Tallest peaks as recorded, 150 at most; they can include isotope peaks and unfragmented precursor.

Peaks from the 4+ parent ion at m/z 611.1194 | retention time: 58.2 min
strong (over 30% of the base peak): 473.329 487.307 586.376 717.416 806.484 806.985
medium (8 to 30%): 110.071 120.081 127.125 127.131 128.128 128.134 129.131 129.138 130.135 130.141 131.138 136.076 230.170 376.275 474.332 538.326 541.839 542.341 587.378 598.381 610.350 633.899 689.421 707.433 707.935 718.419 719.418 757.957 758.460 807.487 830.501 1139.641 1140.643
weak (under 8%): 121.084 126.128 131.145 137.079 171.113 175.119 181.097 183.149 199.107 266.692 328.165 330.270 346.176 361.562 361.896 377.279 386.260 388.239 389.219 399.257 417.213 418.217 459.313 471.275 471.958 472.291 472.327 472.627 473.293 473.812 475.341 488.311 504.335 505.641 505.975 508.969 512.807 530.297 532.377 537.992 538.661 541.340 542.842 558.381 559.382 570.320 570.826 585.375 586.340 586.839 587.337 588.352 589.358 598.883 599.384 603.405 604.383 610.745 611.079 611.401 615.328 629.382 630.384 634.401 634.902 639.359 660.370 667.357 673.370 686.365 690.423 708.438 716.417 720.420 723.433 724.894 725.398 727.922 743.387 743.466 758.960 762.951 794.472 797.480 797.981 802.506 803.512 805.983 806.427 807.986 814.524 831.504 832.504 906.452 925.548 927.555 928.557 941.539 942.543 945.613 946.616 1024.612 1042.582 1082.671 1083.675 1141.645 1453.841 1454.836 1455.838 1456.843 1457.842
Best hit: [TMT6plex]-GTVVMIPTFALHK[TMT6plex]DPK[TMT6plex] (almost certain, 99%)
Molecular formula: C105[13C]12H192N23[15N]3O27S
Theoretical neutral mass: 2440.4485 Da
From protein: Cytochrome P450 3A13 (Cyp3a13, Q64464)
Location: 391-406
Organism: Mus musculus
Stretches of unproven order: G1-T2
Fragment matches:
- y1, 376.275
- y2, 473.329
- y3, 588.352
- y4, 945.613
- y5, 1082.671
- y5++, 541.839
- y5+++, 361.562
- y6++, 598.381
- y6+++, 399.257
- y7++, 633.899
- y8++, 707.433
- y8+++, 471.958
- y9++, 757.957
- y9+++, 505.641
- y10++, 806.484
- y10+++, 537.992
- b2, 388.239
- b3, 487.307
- b4, 586.376
- b5, 717.416
- b6, 830.501
- b7, 927.555
- y10-H2O++, 797.480
- a3, 459.313
- a4, 558.381
- a5, 689.421
- a6, 802.506
- internal-PT-CO, 171.113
- internal-PT-H2O, 181.097
- internal-PT, 199.107
- internal-PTF-H2O, 328.165
- internal-PTF, 346.176
- internal-PTFA, 417.213
- internal-K[TMT6plex]D, 473.293
- internal-PTFAL, 530.297
- internal-HK[TMT6plex]D, 610.350
- internal-PTFALH, 667.357
- internal-LHK[TMT6plex]D, 723.433
- imm(H), 110.071
- imm(F), 120.081
- whole tag, 230.170
- tag reporter, 126.128
- tag reporter, 127.125
- tag reporter, 127.131
- tag reporter, 128.128
- tag reporter, 128.134
- tag reporter, 129.131
- tag reporter, 129.138
- tag reporter, 130.135
- tag reporter, 130.141
- tag reporter, 131.138
- tag reporter, 131.145
- imm(F) isotope, 121.084
- y5+++ isotope, 361.896
- y1 isotope, 377.279
- internal-PTFA isotope, 418.217
- y8+++ isotope, 472.291
- y8+++ 2nd isotope, 472.627
- y2 isotope, 474.332
- b3 isotope, 488.311
- y9+++ isotope, 505.975
- y10+++ isotope, 538.326
- y10+++ 2nd isotope, 538.661
- y5++ isotope, 542.341
- y5++ 2nd isotope, 542.842
- a4 isotope, 559.382
- b4 isotope, 587.378
- y3 isotope, 589.358
- y6++ isotope, 598.883
- y6++ 2nd isotope, 599.384
- y7++ isotope, 634.401
- y7++ 2nd isotope, 634.902
- a5 isotope, 690.423
- y8++ isotope, 707.935
- y8++ 2nd isotope, 708.438
- b5 isotope, 718.419
- b5 2nd isotope, 719.418
- b5 3rd isotope, 720.420
- y9++ isotope, 758.460
- y9++ 2nd isotope, 758.960
- y10-H2O++ isotope, 797.981
- a6 isotope, 803.512
- y10++ isotope, 806.985
- y10++ 2nd isotope, 807.487
- y10++ 3rd isotope, 807.986
- b6 isotope, 831.504
- b6 2nd isotope, 832.504
- b7 isotope, 928.557
- y4 isotope, 946.616
- y5 isotope, 1083.675
Likely co-fragmented peptide: [TMT6plex]-AANEAGYFNEEMAPIEVK[TMT6plex], 4+, precursor 611.07. Ions: y2 475.341, y3 604.383, b4 615.328, b5 686.365, b6 743.387, y5 814.524, b7 906.452

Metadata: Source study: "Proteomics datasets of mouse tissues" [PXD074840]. organism=Mus musculus. Sample details: strain: C57BL/6N; sex: male and female mixed in TMT set. Cleaved with trypsin. The peptide ions were fragmented by HCD; the mass spectrometer was Orbitrap Exploris 240.